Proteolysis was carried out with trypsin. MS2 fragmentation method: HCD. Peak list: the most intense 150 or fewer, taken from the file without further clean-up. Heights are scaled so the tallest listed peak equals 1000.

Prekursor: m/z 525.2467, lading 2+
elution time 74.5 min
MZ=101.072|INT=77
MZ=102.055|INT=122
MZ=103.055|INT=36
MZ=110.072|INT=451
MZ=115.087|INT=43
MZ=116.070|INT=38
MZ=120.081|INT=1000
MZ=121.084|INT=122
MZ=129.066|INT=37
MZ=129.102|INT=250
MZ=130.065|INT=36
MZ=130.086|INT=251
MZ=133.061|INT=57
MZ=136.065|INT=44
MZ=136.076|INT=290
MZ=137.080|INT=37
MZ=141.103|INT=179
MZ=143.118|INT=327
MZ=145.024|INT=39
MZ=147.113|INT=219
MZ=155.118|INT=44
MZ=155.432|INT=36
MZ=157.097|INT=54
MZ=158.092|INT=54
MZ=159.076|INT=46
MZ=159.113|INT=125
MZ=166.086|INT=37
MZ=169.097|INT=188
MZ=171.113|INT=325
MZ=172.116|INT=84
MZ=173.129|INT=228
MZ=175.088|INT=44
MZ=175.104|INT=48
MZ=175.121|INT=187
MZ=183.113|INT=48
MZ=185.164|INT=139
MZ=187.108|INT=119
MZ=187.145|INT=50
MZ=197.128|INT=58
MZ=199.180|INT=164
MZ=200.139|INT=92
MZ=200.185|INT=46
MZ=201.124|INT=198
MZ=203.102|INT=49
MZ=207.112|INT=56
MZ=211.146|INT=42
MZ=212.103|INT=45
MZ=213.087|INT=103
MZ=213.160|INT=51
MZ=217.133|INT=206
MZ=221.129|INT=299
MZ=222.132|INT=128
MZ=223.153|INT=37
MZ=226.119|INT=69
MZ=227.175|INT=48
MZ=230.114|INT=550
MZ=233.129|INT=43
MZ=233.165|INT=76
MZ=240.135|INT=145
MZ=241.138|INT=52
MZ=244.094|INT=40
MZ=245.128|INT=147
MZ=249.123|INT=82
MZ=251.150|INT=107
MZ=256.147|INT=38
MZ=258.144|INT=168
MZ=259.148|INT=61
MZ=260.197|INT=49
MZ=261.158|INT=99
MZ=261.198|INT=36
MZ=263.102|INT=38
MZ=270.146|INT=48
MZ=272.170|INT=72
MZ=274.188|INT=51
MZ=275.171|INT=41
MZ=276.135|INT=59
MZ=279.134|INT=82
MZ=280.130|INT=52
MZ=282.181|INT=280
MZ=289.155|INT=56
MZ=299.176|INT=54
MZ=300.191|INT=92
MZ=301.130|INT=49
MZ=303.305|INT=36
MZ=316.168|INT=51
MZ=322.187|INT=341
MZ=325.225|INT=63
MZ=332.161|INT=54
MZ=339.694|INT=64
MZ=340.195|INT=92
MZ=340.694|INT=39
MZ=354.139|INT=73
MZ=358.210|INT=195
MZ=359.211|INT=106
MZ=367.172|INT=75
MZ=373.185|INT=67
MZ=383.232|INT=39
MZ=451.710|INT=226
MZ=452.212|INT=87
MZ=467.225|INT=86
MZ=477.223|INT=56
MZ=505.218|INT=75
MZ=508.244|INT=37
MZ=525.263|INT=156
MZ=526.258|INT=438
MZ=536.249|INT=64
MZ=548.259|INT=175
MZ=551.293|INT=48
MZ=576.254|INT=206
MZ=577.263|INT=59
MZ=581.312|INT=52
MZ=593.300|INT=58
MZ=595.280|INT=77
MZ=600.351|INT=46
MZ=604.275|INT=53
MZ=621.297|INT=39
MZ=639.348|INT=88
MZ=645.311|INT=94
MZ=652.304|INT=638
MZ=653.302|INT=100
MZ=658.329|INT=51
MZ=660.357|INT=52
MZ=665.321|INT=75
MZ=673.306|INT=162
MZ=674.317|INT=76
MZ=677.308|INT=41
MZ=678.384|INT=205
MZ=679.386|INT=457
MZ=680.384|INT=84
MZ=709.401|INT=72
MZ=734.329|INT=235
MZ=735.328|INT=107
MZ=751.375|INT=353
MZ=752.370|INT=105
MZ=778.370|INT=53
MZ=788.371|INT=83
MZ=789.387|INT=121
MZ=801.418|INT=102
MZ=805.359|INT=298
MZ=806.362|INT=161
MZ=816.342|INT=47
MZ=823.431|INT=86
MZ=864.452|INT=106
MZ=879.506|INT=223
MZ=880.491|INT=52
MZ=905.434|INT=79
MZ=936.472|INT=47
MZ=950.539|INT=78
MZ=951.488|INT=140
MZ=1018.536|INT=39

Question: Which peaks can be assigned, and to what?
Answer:
ion	m/z
y1 +N	133.06
y2 +P	230.11
y3 +H	367.17
y5 +FY	677.31
y6 +G	734.33
y7 +A	805.36
y8++ +P	451.71
b2 +FP	245.13
b3 +A	316.17
b4 +G	373.19
y2-H2O	212.10
y2-NH3	213.09
a2	217.13
PAG internal	226.12
AGF internal	276.14
GFYH internal	505.22
PAGFY internal	536.25
PAGFYH internal	673.31
imm. H	110.07
imm. F	120.08
imm. Y	136.08
imm. F M+1	121.08
imm. Y M+1	137.08
y8++ M+1	452.21
y6 M+1	735.33
y7 M+1	806.36

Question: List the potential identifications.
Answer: FPAGFYHPN
Certainty: near certain
Lower-ranked matches: none in contention

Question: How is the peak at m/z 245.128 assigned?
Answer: m/z 245.128 is due to b2, that is, the first 2 residues (FP), charge 1+.

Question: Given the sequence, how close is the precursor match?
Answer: Error in ppm: +2.1 (calculated m/z 525.2456).

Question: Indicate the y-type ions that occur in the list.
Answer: y1, y2, y3, y5, y6, y7 and y8.

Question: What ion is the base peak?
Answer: The signal at m/z 120.081 corresponds to imm. F, namely the immonium ion of phenylalanine.